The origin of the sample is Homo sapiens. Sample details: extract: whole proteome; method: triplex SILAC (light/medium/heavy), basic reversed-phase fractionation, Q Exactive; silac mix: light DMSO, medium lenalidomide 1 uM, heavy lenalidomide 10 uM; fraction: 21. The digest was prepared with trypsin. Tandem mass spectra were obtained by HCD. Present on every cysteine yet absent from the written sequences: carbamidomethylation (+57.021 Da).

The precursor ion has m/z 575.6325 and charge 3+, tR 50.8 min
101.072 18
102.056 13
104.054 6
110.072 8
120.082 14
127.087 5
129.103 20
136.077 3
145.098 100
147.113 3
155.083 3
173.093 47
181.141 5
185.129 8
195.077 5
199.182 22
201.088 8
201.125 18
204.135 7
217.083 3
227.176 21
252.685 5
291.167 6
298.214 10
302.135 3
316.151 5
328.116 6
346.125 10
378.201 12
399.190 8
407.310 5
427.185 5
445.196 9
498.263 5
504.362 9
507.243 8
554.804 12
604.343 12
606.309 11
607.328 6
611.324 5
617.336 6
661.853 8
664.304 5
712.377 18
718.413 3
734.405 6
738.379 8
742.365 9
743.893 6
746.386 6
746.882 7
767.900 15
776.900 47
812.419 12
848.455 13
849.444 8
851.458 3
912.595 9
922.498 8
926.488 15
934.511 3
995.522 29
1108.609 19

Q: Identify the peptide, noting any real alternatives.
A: TAETDVLFNKVESSGK
How sure: 0.99

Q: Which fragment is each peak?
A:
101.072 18 ?
102.056 13 immonium E
104.054 6 ?
110.072 8 ?
120.082 14 immonium F
127.087 5 ?
129.103 20 y1-H2O
136.077 3 ?
145.098 100 a2
147.113 3 y1
155.083 3 b2-H2O
173.093 47 b2
181.141 5 ?
185.129 8 ?
195.077 5 ?
199.182 22 ?
201.088 8 int AE
201.125 18 ?
204.135 7 y2
217.083 3 int TD
227.176 21 ?
252.685 5 ?
291.167 6 y3
298.214 10 ?
302.135 3 b3
316.151 5 int TDV
328.116 6 int ETD-H2O
346.125 10 int ETD
378.201 12 y4
399.190 8 ?
407.310 5 ?
427.185 5 ?
445.196 9 int ETDV
498.263 5 y9++
504.362 9 ?
507.243 8 y5
554.804 12 y10++
604.343 12 y11++
606.309 11 y6
607.328 6 ?
611.324 5 ?
617.336 6 ?
661.853 8 y12++
664.304 5 ?
712.377 18 y13++
718.413 3 ?
734.405 6 y7
738.379 8 ?
742.365 9 ?
743.893 6 ?
746.386 6 ?
746.882 7 ?
767.900 15 y14-H2O++
776.900 47 y14++
812.419 12 y15++
848.455 13 y8
849.444 8 ?
851.458 3 ?
912.595 9 ?
922.498 8 ?
926.488 15 ?
934.511 3 ?
995.522 29 y9
1108.609 19 y10

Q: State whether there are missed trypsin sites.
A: The sequence shows 1: after K10.

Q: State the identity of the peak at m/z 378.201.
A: The peak at m/z 378.201 comes from y4, that is, the last 4 residues (SSGK), charge 1+.

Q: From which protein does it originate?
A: PMS1 protein homolog 1 (PMS1, P54277), residues 363 to 378.

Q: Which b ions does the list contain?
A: b2 and b3.